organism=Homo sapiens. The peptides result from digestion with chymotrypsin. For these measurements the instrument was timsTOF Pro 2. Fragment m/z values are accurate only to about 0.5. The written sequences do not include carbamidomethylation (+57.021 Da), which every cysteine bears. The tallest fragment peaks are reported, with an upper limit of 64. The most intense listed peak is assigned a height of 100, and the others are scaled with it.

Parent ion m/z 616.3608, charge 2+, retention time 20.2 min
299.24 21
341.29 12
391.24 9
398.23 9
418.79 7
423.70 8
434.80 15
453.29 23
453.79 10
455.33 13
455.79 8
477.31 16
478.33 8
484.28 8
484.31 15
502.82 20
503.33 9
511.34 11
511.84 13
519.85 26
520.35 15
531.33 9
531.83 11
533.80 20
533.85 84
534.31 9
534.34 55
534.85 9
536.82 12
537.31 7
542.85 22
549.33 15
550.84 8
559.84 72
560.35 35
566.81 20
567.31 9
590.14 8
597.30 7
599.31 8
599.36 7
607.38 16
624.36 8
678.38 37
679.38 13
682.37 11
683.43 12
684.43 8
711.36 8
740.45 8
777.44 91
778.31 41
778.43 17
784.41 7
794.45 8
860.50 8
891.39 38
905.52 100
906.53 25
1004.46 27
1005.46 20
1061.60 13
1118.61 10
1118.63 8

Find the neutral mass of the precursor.
The expression (m/z − 1.00728) × 2 evaluates to 1230.707 Da.

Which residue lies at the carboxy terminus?
Phenylalanine, i.e. F.

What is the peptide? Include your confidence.
* LGGVKVERQVF	99%

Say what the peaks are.
299.24: a4 | 453.29: y7++ | 455.33: b5 | 484.28: b9++ | 502.82: y8++ | 531.33: y4-H2O or y9++ | 533.85: b10++ | 537.31: b6-NH3 | 549.33: y4 | 550.84: y10-H2O++ | 559.84: y10++ | 607.38: precursor-H2O++ | 678.38: y5 | 679.38: y5 isotope | 683.43: b7 | 777.44: y6 | 778.31: y6 isotope | 905.52: y7 | 906.53: y7 isotope | 1004.46: y8 | 1005.46: y8 isotope | 1061.60: y9 | 1118.61: y10

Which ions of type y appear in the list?
y4, y5, y6, y7, y8, y9 and y10.

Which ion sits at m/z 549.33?
The peak at m/z 549.33 is y4: the last 4 residues (RQVF), charge 1+.

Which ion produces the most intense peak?
The peak at m/z 905.52 comes from y7, that is, the last 7 residues (KVERQVF), charge 1+.